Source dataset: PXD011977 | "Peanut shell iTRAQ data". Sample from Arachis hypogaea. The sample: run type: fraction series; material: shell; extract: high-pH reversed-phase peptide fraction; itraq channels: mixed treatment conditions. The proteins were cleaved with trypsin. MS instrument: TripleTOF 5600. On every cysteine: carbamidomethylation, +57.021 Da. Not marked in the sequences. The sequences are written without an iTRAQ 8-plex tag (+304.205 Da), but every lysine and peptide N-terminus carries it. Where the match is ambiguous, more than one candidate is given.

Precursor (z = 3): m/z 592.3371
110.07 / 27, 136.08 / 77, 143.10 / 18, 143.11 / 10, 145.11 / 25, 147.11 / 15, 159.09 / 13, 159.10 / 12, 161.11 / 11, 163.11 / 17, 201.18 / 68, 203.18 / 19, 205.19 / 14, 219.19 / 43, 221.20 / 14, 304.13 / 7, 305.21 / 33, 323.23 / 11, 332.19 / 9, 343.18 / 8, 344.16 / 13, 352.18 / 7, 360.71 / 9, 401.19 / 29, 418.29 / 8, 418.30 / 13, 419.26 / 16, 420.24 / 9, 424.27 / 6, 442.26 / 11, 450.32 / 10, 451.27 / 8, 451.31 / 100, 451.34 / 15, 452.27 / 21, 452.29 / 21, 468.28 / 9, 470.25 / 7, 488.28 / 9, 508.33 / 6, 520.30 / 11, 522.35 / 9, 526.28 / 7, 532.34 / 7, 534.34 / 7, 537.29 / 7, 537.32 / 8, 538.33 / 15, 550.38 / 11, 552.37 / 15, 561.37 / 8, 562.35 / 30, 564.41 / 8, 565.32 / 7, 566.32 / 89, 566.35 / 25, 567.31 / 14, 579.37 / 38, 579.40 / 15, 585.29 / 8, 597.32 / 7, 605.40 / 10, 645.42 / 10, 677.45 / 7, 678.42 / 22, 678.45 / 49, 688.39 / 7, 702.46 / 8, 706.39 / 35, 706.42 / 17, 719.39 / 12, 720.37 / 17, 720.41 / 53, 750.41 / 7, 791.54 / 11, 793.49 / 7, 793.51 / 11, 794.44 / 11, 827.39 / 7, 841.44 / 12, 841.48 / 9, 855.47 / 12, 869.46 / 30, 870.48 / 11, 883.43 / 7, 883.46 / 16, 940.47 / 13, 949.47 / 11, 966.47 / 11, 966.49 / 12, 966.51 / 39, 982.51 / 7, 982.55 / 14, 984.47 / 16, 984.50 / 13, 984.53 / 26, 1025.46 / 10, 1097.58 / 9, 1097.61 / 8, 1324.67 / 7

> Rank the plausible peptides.
FNPGYTIVQK (prob. 99%)

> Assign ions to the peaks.
ion	m/z
imm(Y)	136.08
intact tag	305.21
int. TIVQ	442.26
y1	451.31
b1	452.27
a2	538.33
y2-NH3	562.35
b2	566.32
y2	579.37
y3	678.45
b4	720.41
y4	791.54
b5	883.46
b6-H2O	966.51
b6	984.50
b7	1097.58

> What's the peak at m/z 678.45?
At m/z 678.45: y3, corresponding to the last 3 residues (VQK), charge 1+.